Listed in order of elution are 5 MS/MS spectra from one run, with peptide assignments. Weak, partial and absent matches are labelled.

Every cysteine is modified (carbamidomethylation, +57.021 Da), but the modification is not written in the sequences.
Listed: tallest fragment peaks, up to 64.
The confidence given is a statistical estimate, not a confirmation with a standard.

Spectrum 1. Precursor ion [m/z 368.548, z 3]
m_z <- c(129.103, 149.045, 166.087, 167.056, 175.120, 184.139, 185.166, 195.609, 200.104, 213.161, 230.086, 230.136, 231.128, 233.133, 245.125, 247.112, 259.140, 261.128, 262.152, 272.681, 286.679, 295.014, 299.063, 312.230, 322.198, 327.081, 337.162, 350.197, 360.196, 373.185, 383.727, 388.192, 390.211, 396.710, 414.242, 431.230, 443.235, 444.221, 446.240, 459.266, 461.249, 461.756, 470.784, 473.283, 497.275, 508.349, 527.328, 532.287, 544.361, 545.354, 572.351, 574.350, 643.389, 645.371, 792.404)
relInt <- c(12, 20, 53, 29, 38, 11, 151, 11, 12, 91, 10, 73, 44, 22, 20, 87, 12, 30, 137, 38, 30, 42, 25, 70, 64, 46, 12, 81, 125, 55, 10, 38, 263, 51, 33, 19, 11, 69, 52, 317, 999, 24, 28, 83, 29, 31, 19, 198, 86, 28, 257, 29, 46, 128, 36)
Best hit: VLVM(ox)LAAQSR, probability 99%
Fragment assignments: 175.120 = y1, 185.166 = a2, 195.609 = y3 2+, 200.104 = int AQ, 213.161 = b2, 231.128 = y4 2+, 233.133 = int M(ox)L-CO, 245.125 = y2-NH3, 247.112 = int VM(ox), 261.128 = int M(ox)L, 262.152 = y2, 312.230 = b3, 360.196 = int LVM(ox), 373.185 = y3-NH3, 388.192 = y7-NH3 2+, 390.211 = y3, 396.710 = y7 2+, 414.242 = y8-CH4SO 2+, 443.235 = y4-H2O, 444.221 = y4-NH3, 446.240 = y8 2+, 459.266 = b4, 461.249 = y4, 473.283 = int LVM(ox)L, 508.349 = b5-CH4SO, 532.287 = y5, 572.351 = b5, 643.389 = b6, 645.371 = y6, 792.404 = y7

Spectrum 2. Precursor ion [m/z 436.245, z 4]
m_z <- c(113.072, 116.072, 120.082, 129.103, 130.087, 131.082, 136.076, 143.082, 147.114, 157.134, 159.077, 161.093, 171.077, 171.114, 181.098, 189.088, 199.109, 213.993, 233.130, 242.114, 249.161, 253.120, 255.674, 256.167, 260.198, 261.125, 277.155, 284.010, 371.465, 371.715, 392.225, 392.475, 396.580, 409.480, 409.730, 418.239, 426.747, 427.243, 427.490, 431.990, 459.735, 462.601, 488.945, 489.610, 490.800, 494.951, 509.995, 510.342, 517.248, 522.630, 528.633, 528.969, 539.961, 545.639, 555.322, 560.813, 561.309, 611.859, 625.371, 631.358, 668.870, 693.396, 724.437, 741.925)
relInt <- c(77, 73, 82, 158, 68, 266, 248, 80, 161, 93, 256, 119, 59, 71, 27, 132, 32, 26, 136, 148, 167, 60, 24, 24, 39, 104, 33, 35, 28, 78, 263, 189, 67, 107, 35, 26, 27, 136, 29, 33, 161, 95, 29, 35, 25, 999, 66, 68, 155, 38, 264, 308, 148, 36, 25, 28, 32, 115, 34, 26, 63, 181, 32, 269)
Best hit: ASTPYIEKQVDHLIK, probability 99%
Fragment assignments: 129.103 = y1-H2O, 130.087 = y1-NH3, 131.082 = a2, 136.076 = Y immonium, 147.114 = y1, 159.077 = b2, 161.093 = int ST-CO, 171.077 = int ST-H2O, 171.114 = int TP-CO, 181.098 = int TP-H2O, 189.088 = int ST, 199.109 = int TP, 233.130 = int PY-CO, 242.114 = b3-H2O, 249.161 = int YI-CO, 255.674 = y4 2+, 260.198 = y2, 261.125 = int PY, 277.155 = int YI, 371.465 = y12 4+, 418.239 = y7-NH3 2+, 431.990 = precursor-NH3 4+, 462.601 = y11 3+, 490.800 = y8 2+, 494.951 = y12 3+, 510.342 = y4, 528.633 = y13 3+, 528.969 = y13 3+ iso1, 555.322 = y9 2+, 611.859 = y10 2+, 625.371 = y5, 693.396 = y11 2+, 724.437 = y6, 741.925 = y12 2+

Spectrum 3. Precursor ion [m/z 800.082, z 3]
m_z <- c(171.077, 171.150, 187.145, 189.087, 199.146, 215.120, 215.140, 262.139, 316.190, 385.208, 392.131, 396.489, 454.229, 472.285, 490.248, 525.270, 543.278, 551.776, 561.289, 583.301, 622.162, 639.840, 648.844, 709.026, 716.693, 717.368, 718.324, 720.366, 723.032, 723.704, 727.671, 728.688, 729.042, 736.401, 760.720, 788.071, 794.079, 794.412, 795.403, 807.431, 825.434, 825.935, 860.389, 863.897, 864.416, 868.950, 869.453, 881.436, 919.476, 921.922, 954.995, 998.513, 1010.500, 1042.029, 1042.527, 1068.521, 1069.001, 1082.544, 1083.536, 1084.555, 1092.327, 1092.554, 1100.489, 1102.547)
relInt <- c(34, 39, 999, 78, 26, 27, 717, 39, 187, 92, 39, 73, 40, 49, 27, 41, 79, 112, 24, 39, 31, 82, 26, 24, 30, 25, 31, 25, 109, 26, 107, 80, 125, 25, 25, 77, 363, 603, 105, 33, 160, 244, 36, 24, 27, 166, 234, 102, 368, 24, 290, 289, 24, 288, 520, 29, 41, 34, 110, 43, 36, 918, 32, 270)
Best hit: TLTSSATSPISHLPGSLM(ox)EPVEK, probability 99%
Fragment assignments: 171.077 = int TS-H2O, 187.145 = a2, 189.087 = int TS, 215.140 = b2, 316.190 = b3, 385.208 = b4-H2O, 490.248 = b5, 543.278 = b6-H2O, 551.776 = y10 2+, 561.289 = b6, 639.840 = b13-H2O 2+, 648.844 = b13 2+, 720.366 = y13 2+, 794.079 = precursor-H2O 3+, 794.412 = precursor-NH3 3+, 825.434 = y15 2+, 825.935 = b17 2+, 868.950 = y16 2+, 869.453 = y16 2+ iso1, 919.476 = y17 2+, 954.995 = y18 2+, 998.513 = y19 2+, 1042.029 = y20 2+, 1042.527 = y20 2+ iso1, 1083.536 = y21-H2O 2+, 1092.554 = y21 2+, 1102.547 = y10

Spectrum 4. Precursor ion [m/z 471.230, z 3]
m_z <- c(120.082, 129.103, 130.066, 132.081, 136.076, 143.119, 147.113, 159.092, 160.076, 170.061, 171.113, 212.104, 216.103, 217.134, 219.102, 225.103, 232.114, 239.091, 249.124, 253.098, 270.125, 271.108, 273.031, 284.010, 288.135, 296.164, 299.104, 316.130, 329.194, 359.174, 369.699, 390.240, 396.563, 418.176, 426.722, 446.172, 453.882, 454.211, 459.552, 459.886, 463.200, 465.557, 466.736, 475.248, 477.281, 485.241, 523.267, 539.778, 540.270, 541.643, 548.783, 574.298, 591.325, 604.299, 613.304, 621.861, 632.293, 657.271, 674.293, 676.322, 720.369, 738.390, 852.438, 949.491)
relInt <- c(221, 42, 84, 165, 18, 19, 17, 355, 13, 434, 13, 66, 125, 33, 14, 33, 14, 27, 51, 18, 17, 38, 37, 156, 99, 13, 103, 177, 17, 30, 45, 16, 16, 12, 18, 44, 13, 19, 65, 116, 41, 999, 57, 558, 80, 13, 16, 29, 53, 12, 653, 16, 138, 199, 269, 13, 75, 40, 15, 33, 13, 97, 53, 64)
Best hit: WEFPNFNSRSK, probability 90%
Fragment assignments: 120.082 = F immonium, 129.103 = y1-H2O, 147.113 = y1, 159.092 = W immonium, 212.104 = int PN, 288.135 = a2, 296.164 = y5 2+, 316.130 = b2, 359.174 = int FPN, 369.699 = y6 2+, 426.722 = y7 2+, 463.200 = b3, 465.557 = precursor-NH3 3+, 466.736 = y8-NH3 2+, 475.248 = y8 2+, 477.281 = y4, 539.778 = y9-H2O 2+, 540.270 = y9-NH3 2+, 548.783 = y9 2+, 574.298 = y5-NH3, 591.325 = y5, 604.299 = y10-H2O 2+, 613.304 = y10 2+, 657.271 = b5-NH3, 674.293 = b5, 738.390 = y6, 852.438 = y7, 949.491 = y8

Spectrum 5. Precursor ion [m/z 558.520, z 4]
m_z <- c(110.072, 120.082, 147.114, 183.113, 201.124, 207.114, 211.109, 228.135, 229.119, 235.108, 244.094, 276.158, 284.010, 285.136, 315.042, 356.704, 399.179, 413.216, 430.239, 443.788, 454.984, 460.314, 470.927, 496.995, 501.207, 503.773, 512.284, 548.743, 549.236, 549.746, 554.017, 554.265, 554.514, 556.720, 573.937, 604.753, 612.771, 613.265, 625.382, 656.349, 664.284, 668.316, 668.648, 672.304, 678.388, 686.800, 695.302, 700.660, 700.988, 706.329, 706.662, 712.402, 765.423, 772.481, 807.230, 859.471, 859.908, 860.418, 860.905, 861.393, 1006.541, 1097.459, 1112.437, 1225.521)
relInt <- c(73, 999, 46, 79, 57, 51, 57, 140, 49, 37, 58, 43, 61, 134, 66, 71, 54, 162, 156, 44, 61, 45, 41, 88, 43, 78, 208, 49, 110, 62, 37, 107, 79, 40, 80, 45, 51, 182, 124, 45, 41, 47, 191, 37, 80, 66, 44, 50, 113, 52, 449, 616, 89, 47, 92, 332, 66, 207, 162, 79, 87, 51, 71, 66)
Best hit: LN(deam)FHPDQEDQFFSLVHEK, probability 40% or LNFHPDQ(deam)EDQFFSLVHEK, probability 35% or LNFHPDQEDQFFSLVHEK isolated at M+1, probability 15% or LNFHPDQEDQ(deam)FFSLVHEK, probability 5%
Fragment assignments (best match): 110.072 = H immonium, 120.082 = F immonium, 147.114 = y1, 201.124 = a2, 207.114 = y3 2+, 211.109 = b2-H2O, 229.119 = b2, 235.108 = int FS, 244.094 = int DQ, 276.158 = y2, 285.136 = int FH, 356.704 = y6 2+, 413.216 = y3, 430.239 = y7 2+, 503.773 = y8 2+, 512.284 = y4, 549.236 = b9 2+, 554.017 = precursor-H2O 4+, 554.265 = precursor-NH3 4+, 554.514 = precursor-NH3 4+ iso1, 604.753 = b10-NH3 2+, 613.265 = b10 2+, 668.316 = y16 3+, 686.800 = b11 2+, 706.662 = y17 3+, 712.402 = y6, 859.471 = y7, 859.908 = y14 2+, 1006.541 = y8, 1097.459 = b9, 1225.521 = b10

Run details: The specimen is from Homo sapiens. Enzymatic digestion was performed using trypsin. Precursors were fragmented using HCD.